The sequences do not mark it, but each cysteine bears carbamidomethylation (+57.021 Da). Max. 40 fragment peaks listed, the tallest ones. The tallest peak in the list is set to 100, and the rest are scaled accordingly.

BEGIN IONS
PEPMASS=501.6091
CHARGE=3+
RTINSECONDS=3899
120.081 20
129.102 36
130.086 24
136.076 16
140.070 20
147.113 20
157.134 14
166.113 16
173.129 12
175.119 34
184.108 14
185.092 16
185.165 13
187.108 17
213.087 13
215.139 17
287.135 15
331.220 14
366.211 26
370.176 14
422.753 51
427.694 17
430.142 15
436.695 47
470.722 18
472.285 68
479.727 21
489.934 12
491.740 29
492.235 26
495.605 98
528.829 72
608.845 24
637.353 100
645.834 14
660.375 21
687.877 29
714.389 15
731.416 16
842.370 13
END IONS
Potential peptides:
1. QTGCLVIAISERR (prob. 0.99)
Precursor error: +1.3 ppm; Intensity explained: 58%; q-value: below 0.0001; Species: Bacillus atrophaeus; Observed mass: 1501.805 Da; Stretches of unproven order: I9-E11
Ion assignments:
637.353,y11^2
495.605,precursor-18^3
528.829,y9^2
472.285,y8^2
422.753,y7^2
175.119,y1
687.877,y12^2
366.211,y6^2
608.845,y10^2
660.375,y5
166.113,y2^2
731.416,y6
430.142,b4-17
287.135,b3
714.389,y6-17
331.220,y2
213.087,b2-17

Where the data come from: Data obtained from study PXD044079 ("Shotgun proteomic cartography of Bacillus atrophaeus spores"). The specimen is from Bacillus atrophaeus ATCC 9372. The sample: strain: ATCC 9372; material: spores; extract: SDS-PAGE single band, trypsin digest. The digesting enzyme was trypsin. Spectrometer: Q Exactive HF.